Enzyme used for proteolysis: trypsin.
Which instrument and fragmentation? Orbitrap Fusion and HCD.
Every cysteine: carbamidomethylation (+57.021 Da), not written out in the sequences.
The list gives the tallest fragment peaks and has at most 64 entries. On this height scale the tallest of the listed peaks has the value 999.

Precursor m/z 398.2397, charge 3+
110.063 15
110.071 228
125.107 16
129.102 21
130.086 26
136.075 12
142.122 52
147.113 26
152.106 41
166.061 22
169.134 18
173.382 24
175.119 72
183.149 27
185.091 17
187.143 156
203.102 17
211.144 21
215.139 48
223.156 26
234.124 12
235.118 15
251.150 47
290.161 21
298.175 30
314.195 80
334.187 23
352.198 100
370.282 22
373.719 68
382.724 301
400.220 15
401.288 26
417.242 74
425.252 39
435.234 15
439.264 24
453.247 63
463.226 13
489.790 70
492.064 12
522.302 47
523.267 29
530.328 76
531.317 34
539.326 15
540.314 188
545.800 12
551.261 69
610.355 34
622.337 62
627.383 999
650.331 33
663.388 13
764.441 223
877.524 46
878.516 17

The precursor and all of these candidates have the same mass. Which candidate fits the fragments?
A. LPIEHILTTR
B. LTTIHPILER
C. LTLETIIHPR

B fits best.

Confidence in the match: 99%
Labelled peaks:
y1: 175.119
y3: 417.242
y4: 530.328
y5: 627.383
y5 2+: 314.195
y6: 764.441
y6 2+: 382.724
y7: 877.524
y7 2+: 439.264
y8 2+: 489.790
y9 2+: 540.314
b2: 215.139
b6: 663.388
y3-NH3: 400.220
y5-NH3: 610.355
y6-H2O 2+: 373.719
b3-H2O: 298.175
a2: 187.143
internal-PI-CO: 183.149
internal-TT-H2O: 185.091
internal-TT: 203.102
internal-PI: 211.144
internal-IH-CO: 223.156
internal-HP: 235.118
internal-IH: 251.150
internal-TIH-H2O: 334.187
internal-TIH: 352.198
internal-TTIH: 453.247
H immonium: 110.071